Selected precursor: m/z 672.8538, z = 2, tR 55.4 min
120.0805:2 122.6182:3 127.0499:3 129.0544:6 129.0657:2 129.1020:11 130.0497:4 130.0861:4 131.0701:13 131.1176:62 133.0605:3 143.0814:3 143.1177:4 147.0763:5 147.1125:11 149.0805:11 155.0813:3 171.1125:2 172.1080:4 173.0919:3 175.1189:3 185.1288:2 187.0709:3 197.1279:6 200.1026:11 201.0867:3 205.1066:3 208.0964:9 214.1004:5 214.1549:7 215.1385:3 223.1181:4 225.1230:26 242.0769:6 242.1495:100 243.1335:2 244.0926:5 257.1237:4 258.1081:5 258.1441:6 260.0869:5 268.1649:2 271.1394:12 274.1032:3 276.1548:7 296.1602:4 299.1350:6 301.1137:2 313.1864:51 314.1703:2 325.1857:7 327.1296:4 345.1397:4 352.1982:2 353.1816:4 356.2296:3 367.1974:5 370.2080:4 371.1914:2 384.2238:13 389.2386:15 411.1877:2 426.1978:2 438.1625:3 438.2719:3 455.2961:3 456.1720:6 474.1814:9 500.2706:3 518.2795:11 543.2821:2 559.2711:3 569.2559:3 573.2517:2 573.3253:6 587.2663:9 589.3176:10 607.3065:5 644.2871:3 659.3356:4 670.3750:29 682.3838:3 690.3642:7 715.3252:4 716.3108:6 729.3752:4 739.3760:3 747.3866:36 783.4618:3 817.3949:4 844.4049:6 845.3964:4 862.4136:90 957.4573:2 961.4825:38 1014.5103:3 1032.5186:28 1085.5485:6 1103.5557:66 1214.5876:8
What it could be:
* LQAAVN[Deamidated]GTAELEK: high
Precursor error: -0.2 ppm | Bond coverage: 11 of 12 | Protein: C2 domain-containing protein (AXG93_879s1070, A0A176WS12) | Species: Marchantia polymorpha | Observed mass: 1343.693 Da
Peak identities: 129.1020 [y1-H2O], 130.0861 [y1-NH3], 143.0814 [AA internal], 143.1177 [AV-CO internal], 147.1125 [y1], 155.0813 [TA-H2O internal], 171.1125 [AV internal], 172.1080 [QA-CO internal], 173.0919 [TA internal], 200.1026 [QA internal], 201.0867 [AE internal], 214.1549 [a2], 215.1385 [EL-CO internal], 225.1230 [b2-NH3], 242.1495 [b2], 243.1335 [EL internal], 258.1441 [y2-H2O], 271.1394 [QAA internal], 274.1032 [N[Deamidated]GT internal], 276.1548 [y2], 296.1602 [b3-NH3], 313.1864 [b3], 314.1703 [AEL internal], 345.1397 [N[Deamidated]GTA internal], 356.2296 [a4], 367.1974 [b4-NH3], 370.2080 [QAAV internal], 384.2238 [b4], 389.2386 [y3], 500.2706 [y4-H2O], 518.2795 [y4], 589.3176 [y5], 607.3065 [y12-H2O^2], 690.3642 [y6], 729.3752 [y7-H2O], 747.3866 [y7], 844.4049 [y8-H2O], 862.4136 [y8], 961.4825 [y9], 1014.5103 [y10-H2O], 1032.5186 [y10], 1085.5485 [y11-H2O], 1103.5557 [y11], 1214.5876 [y12-NH3]

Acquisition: The sample under study is from Marchantia polymorpha. Peptides were produced with trypsin as the protease. MS2 spectra: HCD, acquired on Orbitrap Exploris 480.